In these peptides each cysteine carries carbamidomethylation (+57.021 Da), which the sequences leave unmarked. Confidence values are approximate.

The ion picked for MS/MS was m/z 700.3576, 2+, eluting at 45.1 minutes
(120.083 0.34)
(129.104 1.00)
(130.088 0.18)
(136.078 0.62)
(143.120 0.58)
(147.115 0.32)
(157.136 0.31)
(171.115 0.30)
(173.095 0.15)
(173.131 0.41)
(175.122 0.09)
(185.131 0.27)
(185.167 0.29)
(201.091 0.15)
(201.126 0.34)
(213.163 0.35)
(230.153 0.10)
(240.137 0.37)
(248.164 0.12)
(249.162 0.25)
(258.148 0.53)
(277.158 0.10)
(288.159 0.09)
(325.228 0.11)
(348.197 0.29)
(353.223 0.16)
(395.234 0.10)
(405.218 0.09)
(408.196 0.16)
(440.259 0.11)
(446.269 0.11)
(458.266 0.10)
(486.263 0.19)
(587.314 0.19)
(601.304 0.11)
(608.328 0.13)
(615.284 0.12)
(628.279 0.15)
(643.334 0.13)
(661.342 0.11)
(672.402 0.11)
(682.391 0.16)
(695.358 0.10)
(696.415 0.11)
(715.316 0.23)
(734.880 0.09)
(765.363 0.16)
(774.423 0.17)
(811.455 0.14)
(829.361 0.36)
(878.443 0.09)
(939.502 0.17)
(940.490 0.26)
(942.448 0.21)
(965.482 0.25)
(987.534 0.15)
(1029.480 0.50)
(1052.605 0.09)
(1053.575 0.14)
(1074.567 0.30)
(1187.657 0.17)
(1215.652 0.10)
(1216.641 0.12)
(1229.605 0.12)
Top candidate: GISLSLNSGYNM[+15.9949]K (99%)
Precursor error: +13.8 ppm
Protein match: CamS family sex pheromone protein (RAK27_08380, A0AAW9K4Q2)
Species: Carnobacterium maltaromaticum
Annotated peaks: 129.104 = y1-H2O; 130.088 = y1-NH3; 136.078 = immonium Y; 143.120 = a2; 147.115 = y1; 171.115 = b2; 230.153 = a3; 240.137 = b3-H2O; 258.148 = b3; 288.159 = internal SLS; 353.223 = b4-H2O; 408.196 = y3; 440.259 = b5-H2O; 458.266 = b5; 628.279 = y5; 715.316 = y6; 765.363 = y7-CH4SO; 829.361 = y7; 878.443 = y8-CH4SO; 942.448 = y8; 965.482 = y9-CH4SO; 1029.480 = y9; 1229.605 = y11
Looks chimeric with: VLLSGGVIQQETR (2+), giving 175.122 = y1; 213.163 = b2; 405.218 = y3; 774.423 = y6; 987.534 = y9; 1074.567 = y10; 1187.657 = y11

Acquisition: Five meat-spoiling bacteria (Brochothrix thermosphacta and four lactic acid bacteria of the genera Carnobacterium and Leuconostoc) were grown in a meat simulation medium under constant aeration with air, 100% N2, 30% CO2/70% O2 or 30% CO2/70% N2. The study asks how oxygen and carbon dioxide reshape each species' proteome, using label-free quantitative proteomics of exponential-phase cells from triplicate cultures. Sample conditions: material: bacterial cells; medium: meat simulation medium; time: exponential growth phase. Digestion enzyme: trypsin. Instrument: Q Exactive HF-X (fragmentation by HCD).